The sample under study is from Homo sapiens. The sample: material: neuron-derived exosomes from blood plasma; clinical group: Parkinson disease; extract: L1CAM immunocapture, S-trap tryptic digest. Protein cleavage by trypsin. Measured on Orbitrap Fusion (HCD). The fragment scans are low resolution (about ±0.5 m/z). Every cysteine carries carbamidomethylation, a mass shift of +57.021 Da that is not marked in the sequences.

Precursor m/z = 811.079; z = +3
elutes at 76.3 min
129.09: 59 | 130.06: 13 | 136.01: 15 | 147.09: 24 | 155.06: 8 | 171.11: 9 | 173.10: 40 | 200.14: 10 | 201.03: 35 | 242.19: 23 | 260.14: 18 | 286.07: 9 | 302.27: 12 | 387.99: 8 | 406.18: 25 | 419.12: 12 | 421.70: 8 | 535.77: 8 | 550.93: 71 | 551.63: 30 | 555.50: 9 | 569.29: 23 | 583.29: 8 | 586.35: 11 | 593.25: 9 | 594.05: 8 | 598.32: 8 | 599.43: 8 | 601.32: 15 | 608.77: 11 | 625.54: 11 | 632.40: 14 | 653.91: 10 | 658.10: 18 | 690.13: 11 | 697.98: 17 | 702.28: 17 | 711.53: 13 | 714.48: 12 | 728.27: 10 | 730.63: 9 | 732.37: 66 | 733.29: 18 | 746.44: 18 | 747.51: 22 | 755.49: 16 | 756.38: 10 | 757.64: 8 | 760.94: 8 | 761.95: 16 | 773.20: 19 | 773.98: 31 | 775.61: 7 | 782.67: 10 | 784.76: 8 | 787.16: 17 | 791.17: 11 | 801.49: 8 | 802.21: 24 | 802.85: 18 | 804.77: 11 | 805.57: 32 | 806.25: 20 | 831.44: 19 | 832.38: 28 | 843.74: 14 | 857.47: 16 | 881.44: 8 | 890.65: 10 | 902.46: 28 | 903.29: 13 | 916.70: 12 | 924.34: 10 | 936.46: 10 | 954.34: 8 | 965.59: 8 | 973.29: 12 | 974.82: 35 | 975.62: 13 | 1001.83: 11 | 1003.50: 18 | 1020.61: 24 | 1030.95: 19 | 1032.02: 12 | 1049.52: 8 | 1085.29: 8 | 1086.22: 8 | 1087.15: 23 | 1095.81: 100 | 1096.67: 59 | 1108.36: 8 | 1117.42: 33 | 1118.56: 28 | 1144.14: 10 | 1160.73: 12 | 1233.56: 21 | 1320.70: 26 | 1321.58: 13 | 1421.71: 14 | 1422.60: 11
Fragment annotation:
1095.81,y19^2
129.09,y1-H2O
201.03,y2-NH3
1117.42,y10
1118.56,y10+i
147.09,y1
242.19,b2
1030.95,y18^2
658.10,b11^2
746.44,y7
787.16,b13^2
632.40,y6
843.74,b14^2
200.14,y2-H2O
593.25,b10^2
Best hit: IKEVTERAEEEEEINAELTAK
Match confidence: 90%
Elemental formula: C102H171N27O41
Calculated mass: 2430.2126 Da
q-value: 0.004
Protein: Myosin-8 (MYH8, P13535)
Position in protein: 922-942
Order not fixed by the main ion series: I1-K2, V4-E10, A16-A20